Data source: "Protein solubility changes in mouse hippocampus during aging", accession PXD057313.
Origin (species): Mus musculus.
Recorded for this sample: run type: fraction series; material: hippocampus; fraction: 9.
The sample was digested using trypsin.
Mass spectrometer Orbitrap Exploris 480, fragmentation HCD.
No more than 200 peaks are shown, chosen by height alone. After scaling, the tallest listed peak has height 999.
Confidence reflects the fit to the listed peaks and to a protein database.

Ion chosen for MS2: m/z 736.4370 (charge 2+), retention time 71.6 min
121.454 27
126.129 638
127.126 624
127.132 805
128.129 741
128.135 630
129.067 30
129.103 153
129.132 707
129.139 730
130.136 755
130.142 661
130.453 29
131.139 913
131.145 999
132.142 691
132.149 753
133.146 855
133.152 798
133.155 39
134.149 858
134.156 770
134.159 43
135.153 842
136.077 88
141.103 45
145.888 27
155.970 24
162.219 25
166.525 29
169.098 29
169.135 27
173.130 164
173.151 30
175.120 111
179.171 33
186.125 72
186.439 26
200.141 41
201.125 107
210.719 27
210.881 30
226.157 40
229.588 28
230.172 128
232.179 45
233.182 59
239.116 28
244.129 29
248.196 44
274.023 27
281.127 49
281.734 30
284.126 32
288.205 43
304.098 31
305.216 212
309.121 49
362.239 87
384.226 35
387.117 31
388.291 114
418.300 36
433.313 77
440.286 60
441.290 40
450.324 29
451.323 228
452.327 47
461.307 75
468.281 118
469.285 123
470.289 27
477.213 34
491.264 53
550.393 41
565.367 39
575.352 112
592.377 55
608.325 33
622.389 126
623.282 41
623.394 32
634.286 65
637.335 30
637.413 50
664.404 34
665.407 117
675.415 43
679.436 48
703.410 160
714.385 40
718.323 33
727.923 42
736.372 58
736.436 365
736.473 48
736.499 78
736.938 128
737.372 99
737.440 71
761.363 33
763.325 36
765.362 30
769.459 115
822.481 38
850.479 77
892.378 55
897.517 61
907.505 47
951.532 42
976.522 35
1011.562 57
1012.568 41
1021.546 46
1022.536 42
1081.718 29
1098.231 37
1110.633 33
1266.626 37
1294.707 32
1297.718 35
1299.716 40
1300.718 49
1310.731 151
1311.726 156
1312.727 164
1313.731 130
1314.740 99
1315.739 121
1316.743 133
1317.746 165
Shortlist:
1. (+304.21)-GVNQFGNK(+304.21): 99%
Modifications: a TMTpro tag on the N-terminus and a TMTpro tag on K8 | Chemical formula: C53[13C]14H108N14[15N]4O18 | Calculated mass: 1470.8440 Da | Bonds covered: 7 of 7 | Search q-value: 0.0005 | Protein: Cleavage and polyadenylation specificity factor subunit 5 (Nudt21, Q9CQF3) | Residues whose order the peaks leave open: none
Explained peaks:
* 451.323 = y1 +K(+304.21)
* 565.367 = y2 +N
* 622.389 = y3 +G
* 769.459 = y4 +F
* 897.517 = y5 +Q
* 1011.562 = y6 +N
* 1110.633 = y7 +V
* 362.239 = b1 +(+304.21)-G
* 461.307 = b2 +V
* 575.352 = b3 +N
* 703.410 = b4 +Q
* 850.479 = b5 +F
* 907.505 = b6 +G
* 1021.546 = b7 +N
* 433.313 = a2
* 675.415 = a4
* 822.481 = a5
* 727.923 = p-NH3++
* 736.436 = p++
* 305.216 = whole tag
* 126.129 = reporter ion
* 127.126 = reporter ion
* 127.132 = reporter ion
* 128.129 = reporter ion
* 128.135 = reporter ion
* 129.132 = reporter ion
* 129.139 = reporter ion
* 130.136 = reporter ion
* 130.142 = reporter ion
* 131.139 = reporter ion
* 131.145 = reporter ion
* 132.142 = reporter ion
* 132.149 = reporter ion
* 133.146 = reporter ion
* 133.152 = reporter ion
* 133.155 = reporter ion
* 134.149 = reporter ion
* 134.156 = reporter ion
* 134.159 = reporter ion
* 135.153 = reporter ion
* 452.327 = y1 iso1
* 623.394 = y3 iso1
* 736.938 = p++ iso1
* 737.440 = p++ iso2
* 1012.568 = y6 iso1